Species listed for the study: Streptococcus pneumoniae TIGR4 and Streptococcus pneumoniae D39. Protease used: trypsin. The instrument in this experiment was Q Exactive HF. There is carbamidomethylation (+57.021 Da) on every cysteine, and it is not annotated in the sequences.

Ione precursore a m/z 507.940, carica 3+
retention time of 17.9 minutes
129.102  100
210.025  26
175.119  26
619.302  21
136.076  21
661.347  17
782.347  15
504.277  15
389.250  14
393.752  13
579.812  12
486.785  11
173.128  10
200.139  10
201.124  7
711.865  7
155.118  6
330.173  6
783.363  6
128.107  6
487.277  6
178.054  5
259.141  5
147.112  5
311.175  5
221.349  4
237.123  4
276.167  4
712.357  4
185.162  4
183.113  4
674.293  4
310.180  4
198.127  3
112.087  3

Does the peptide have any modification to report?
No modification to report.

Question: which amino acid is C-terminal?
Arginine, written R.

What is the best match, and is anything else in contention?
{"VTYADADKVEVRR": "99%"}

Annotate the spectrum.
m/z 175.119: y1
m/z 136.076: Imm-Y
m/z 661.347: y11^2
m/z 393.752: y6^2
m/z 579.812: y10^2
m/z 486.785: y8^2
m/z 173.128: a2
m/z 201.124: b2
m/z 711.865: y12^2
m/z 183.113: b2-H2O
m/z 112.087: Imm-R-NH3

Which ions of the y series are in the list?
y1, y6, y8, y10, y11 and y12.

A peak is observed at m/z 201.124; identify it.
mz=201.124; ion=b2; description=the first 2 residues (VT), charge 1+